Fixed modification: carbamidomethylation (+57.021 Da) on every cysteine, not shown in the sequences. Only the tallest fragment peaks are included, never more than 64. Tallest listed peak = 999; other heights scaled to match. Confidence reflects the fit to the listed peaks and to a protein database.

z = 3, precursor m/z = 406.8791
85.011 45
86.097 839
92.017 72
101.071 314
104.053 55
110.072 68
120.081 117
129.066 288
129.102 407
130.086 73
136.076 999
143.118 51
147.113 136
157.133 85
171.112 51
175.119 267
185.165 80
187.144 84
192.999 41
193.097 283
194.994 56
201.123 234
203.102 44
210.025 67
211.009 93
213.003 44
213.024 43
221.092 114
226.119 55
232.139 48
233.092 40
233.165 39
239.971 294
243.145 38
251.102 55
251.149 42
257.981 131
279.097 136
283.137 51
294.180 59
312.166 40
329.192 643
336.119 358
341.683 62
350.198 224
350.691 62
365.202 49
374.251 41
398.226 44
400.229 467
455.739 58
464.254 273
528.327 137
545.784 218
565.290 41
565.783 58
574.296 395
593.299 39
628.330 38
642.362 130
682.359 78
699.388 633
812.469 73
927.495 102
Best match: AGYDIGNKAPGR (confidence 99%)
PTMs: none; Mass error: +0.2 ppm; Bonds covered: 11 of 11; Precursor neutral mass: 1217.615 Da
Annotation:
86.097	L/I immonium
101.071	a2
129.066	b2
136.076	Y immonium
143.118	int(IG-CO)
171.112	int(IG)
175.119	y1
193.097	int(GY-CO)
221.092	int(GY)
226.119	int(APG)
232.139	y2
243.145	int(NK)
251.102	int(YD-CO)
279.097	int(YD)
312.166	y3-NH3
329.192	y3
336.119	int(GYD)
341.683	y7-NH3^2
350.198	y7^2
398.226	y8-NH3^2
400.229	y4
455.739	y9-NH3^2
464.254	y9^2
528.327	y5
545.784	y10^2
565.290	y11-H2O^2
565.783	y11-NH3^2
574.296	y11^2
642.362	y6
682.359	y7-NH3
699.388	y7
812.469	y8
927.495	y9

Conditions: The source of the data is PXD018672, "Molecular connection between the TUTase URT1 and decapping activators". The sample comes from Arabidopsis thaliana. Arabidopsis plants expressing tagged URT1 or a mutant form (m1URT1) were used for immunoprecipitation with formaldehyde crosslinking, followed by LC-MS/MS to find URT1 interacting proteins. Tagged-URT1 pull-downs were compared with control pull-downs from Col-0 or GFP-only plants. Proteolysis: trypsin.